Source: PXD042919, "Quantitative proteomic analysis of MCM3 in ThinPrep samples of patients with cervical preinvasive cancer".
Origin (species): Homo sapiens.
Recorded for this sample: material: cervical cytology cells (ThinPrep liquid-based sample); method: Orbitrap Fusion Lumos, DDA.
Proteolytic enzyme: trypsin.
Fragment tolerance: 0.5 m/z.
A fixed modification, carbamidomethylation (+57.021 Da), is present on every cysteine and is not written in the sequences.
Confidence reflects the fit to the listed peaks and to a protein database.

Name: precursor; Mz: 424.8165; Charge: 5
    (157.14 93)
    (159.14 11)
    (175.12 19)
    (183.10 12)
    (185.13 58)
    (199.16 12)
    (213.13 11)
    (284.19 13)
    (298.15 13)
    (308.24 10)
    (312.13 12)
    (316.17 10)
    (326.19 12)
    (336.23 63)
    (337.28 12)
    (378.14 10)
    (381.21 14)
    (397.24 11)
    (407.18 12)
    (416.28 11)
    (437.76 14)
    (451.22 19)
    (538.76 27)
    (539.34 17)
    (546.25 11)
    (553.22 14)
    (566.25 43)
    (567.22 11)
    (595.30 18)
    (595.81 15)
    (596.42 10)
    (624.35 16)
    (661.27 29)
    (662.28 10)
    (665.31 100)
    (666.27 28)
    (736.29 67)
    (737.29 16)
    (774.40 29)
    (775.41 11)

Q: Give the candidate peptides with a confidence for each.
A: DDM[Oxidation]PNALSALSDLHAHKLR
How sure: firm, 99%
Competing matches: nothing close

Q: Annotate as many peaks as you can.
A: 175.12 (y1), 416.28 (y3), 553.22 (y4), 624.35 (y5), 381.21 (y6++), 437.76 (y7++), 538.76 (y9++), 595.30 (y10++), 378.14 (b3), 566.25 (b11++), 157.14 (y1-H2O), 665.31 (y12-H2O++)

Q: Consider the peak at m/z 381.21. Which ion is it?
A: The peak at m/z 381.21 comes from y6++, that is, the last 6 residues (HAHKLR), charge 2+.